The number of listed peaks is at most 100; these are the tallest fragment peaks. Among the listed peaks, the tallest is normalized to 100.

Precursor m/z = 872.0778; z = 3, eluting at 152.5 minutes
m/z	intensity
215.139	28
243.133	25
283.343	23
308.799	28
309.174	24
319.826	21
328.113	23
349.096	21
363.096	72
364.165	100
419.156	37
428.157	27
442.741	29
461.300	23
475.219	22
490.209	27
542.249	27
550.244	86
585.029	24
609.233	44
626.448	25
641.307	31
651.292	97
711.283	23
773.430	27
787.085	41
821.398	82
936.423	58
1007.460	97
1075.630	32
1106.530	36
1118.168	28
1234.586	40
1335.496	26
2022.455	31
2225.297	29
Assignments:
internal TL: 215.14
internal LE: 243.13
b3: 363.10
y3: 364.17
y4: 550.24
b5: 609.23
y5: 651.29
y7: 821.40
y8: 936.42
y9: 1007.46
y10: 1106.53
y12: 1234.59
Peptide matches:
1) SDC[Carbamidomethyl]FVTLEDTVLGAVADGLTWC[Carbamidomethyl]GK | 90%
Modifications: carbamidomethylation on C3 and carbamidomethylation on C22 | Chemical formula: C113H176N28O39S2 | Mass error: +0.9 ppm | Bond coverage: 10 of 23 | From protein: ADP-ribosyl cyclase/cyclic ADP-ribose hydrolase (LOC127369633, A0A8P4GLJ4) | Protein's organism: Dicentrarchus labrax | Observed mass: 2613.212 Da | Residues the ladder does not order: S1-C3, F4-V5, T6-L12, G13-A14, G18-L19, C22-K24

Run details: The sample is from Dicentrarchus labrax. Conditions of this sample: material: liver; time: 85 days of feeding. Enzyme: trypsin. MS/MS acquired on Q Exactive.